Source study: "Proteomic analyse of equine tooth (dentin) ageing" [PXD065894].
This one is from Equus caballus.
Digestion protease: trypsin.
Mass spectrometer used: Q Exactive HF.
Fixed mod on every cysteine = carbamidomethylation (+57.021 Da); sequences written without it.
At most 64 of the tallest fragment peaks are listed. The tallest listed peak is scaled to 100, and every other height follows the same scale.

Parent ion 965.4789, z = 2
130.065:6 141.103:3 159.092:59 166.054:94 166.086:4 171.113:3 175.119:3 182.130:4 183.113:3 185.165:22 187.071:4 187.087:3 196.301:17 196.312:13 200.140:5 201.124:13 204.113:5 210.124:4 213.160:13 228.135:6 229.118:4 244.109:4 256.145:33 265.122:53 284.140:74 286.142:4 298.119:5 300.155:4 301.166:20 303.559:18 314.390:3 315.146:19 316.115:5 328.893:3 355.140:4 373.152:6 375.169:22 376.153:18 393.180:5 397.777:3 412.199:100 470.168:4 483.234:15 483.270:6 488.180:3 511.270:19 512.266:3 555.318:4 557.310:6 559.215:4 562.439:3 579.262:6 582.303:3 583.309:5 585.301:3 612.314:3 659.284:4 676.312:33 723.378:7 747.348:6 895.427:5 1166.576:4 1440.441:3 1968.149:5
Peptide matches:
  IVEGWDAELGLAPWQVM[Oxidation] | 99%
Calculated mass: 1928.9342 Da; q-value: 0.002; Protein match: Prothrombin (F2, F7BFJ1); Location: 364-380; Organism: Equus caballus; Specificity: one end was not made by the enzyme
Marked peaks:
166.05,y1
265.12,y2
393.18,y3
579.26,y4
676.31,y5
747.35,y6
213.16,b2
585.30,b5
201.12,y2-64
375.17,y3-18
376.15,y3-17
612.31,y5-64
659.28,y5-17
185.17,a2
557.31,a5
286.14,internal-VEG
300.16,internal-ELG
316.12,internal-DAE
355.14,internal-EGW-18
373.15,internal-EGW
412.20,internal-PWQ
483.23,internal-APWQ
488.18,internal-EGWD
511.27,internal-PWQV
159.09,W immonium